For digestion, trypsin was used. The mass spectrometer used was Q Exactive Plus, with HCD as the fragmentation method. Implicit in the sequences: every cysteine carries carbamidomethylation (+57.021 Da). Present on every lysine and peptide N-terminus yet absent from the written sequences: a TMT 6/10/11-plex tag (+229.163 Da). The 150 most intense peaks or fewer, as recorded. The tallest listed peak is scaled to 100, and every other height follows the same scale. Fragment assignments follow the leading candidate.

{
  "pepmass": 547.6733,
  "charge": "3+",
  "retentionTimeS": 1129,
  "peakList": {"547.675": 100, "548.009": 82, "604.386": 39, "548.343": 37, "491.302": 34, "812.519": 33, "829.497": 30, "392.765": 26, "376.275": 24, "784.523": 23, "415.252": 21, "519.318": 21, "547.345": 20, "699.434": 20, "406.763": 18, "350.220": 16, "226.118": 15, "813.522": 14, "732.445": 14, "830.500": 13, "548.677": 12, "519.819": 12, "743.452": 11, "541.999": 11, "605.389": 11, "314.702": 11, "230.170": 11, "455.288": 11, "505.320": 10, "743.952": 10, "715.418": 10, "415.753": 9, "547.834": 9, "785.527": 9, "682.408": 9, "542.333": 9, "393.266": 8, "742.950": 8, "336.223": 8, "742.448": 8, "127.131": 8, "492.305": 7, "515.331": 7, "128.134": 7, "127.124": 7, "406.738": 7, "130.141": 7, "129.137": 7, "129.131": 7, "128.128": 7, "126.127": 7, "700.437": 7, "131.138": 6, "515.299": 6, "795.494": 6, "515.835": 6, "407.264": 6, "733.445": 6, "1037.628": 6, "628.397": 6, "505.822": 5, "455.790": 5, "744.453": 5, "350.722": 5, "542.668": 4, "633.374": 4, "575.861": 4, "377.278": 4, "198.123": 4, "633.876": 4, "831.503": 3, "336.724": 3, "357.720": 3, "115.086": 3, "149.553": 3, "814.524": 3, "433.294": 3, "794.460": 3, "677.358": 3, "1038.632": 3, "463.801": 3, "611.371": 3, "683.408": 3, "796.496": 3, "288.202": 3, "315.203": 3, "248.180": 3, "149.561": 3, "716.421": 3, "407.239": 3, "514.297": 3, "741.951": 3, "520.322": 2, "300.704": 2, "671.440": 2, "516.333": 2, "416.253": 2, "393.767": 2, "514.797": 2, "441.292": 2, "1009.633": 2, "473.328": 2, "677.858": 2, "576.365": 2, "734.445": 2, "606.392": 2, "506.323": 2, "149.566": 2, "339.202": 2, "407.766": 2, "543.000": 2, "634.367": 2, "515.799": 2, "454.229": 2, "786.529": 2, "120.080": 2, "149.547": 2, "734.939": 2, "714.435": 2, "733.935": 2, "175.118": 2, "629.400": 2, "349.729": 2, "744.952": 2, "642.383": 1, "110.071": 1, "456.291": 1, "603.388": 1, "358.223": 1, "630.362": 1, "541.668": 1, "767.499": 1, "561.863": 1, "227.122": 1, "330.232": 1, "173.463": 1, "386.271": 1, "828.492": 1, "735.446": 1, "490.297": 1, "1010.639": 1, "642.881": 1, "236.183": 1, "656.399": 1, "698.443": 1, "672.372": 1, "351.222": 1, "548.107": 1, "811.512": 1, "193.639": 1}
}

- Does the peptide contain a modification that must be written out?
  None to report.

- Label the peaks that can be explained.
  376.275 (y1 +K); 491.302 (y2 +D); 604.386 (y3 +I); 732.445 (y4 +Q); 829.497 (y5 +P); 415.252 (y5++); 386.271 (b1 +R); 193.639 (b1++); 628.397 (b3 +IE); 314.702 (b3++); 699.434 (b4 +A); 350.220 (b4++); 812.519 (b5 +I); 406.763 (b5++); 455.288 (b6++ +P); 1037.628 (b7 +Q); 519.318 (b7++); 575.861 (b8++ +I); 633.374 (b9++ +D); 714.435 (y4-H2O); 715.418 (y4-NH3); 357.720 (y4-H2O++); 406.738 (y5-NH3++); 611.371 (b3-NH3); 682.408 (b4-NH3); 795.494 (b5-NH3); 671.440 (a4); 784.523 (a5); 1009.633 (a7); 541.668 (precursor-H2O+++); 541.999 (precursor-NH3+++); 547.675 (precursor+++); 198.123 (int(PQ-CO)); 226.118 (int(PQ)); 339.202 (int(IPQ)); 454.229 (int(PQID)); 230.170 (cleaved tag); 126.127 (reporter ion); 127.124 (reporter ion); 127.131 (reporter ion); 128.128 (reporter ion); 128.134 (reporter ion); 129.131 (reporter ion); 129.137 (reporter ion); 130.141 (reporter ion); 131.138 (reporter ion); 227.122 (int(PQ) isotope); 315.203 (b3++ isotope); 350.722 (b4++ isotope); 351.222 (b4++ 2nd isotope); 358.223 (y4-H2O++ isotope); 377.278 (y1 isotope); 407.239 (y5-NH3++ isotope); 407.264 (b5++ isotope); 407.766 (b5++ 2nd isotope); 415.753 (y5++ isotope); 416.253 (y5++ 2nd isotope); 455.790 (b6++ isotope); 456.291 (b6++ 2nd isotope); 492.305 (y2 isotope); 519.819 (b7++ isotope); 520.322 (b7++ 2nd isotope); 542.333 (precursor-NH3+++ isotope); 542.668 (precursor-NH3+++ 2nd isotope); 543.000 (precursor-NH3+++ 3rd isotope); 548.009 (precursor+++ isotope); 548.343 (precursor+++ 2nd isotope); 548.677 (precursor+++ 3rd isotope); 576.365 (b8++ isotope); 605.389 (y3 isotope); 606.392 (y3 2nd isotope); 629.400 (b3 isotope); 633.876 (b9++ isotope); 683.408 (b4-NH3 isotope); 700.437 (b4 isotope); 716.421 (y4-NH3 isotope); 733.445 (y4 isotope); 734.445 (y4 2nd isotope); 735.446 (y4 3rd isotope); 785.527 (a5 isotope); 786.529 (a5 2nd isotope); 796.496 (b5-NH3 isotope); 813.522 (b5 isotope); 814.524 (b5 2nd isotope); 830.500 (y5 isotope); 831.503 (y5 2nd isotope); 1010.639 (a7 isotope); 1038.632 (b7 isotope)

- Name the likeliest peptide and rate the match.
  RIEAIPQIDK, 99%